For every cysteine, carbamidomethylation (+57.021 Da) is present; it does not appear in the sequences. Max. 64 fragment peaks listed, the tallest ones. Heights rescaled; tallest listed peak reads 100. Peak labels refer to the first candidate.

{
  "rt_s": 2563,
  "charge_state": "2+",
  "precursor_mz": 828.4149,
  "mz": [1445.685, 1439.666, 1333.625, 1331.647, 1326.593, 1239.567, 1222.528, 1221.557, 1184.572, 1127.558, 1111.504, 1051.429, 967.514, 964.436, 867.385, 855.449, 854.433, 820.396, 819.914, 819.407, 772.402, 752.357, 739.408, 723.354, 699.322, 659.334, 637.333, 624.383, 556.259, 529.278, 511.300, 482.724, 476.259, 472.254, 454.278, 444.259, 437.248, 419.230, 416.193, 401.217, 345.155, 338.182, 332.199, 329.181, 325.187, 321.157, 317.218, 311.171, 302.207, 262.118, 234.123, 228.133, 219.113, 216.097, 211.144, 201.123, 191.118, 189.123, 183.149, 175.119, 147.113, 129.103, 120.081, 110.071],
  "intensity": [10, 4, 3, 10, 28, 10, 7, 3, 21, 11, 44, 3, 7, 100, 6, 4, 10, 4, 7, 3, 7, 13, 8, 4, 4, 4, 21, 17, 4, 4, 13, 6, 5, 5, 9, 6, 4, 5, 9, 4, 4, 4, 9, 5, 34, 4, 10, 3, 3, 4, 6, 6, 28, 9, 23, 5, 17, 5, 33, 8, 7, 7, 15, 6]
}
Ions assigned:
325.187  b3
183.149  a2
211.144  b2
1184.572  y11
624.383  y6
120.081  imm F
511.300  y5
1127.558  y10
1445.685  y13
1331.647  y12
854.433  y8
317.218  y3
454.278  y4
739.408  y7
129.103  y1-H2O
967.514  y9
147.113  y1
444.259  a4
110.071  imm H
472.254  b4
437.248  y4-NH3
529.278  b5
819.407  precursor-H2O^2
Call: PLNFGCLDDIGHGIK
Reliability: 0.99
Mods: only the fixed ones | Precursor mass error: +0.9 ppm | Bond coverage: 12 of 14 | Measured neutral mass: 1654.815 Da | Residues whose order the peaks leave open: P1-L2, G13-I14

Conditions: Sample details: run type: standard. Fragmented using HCD. Sample: chemically synthesised peptides.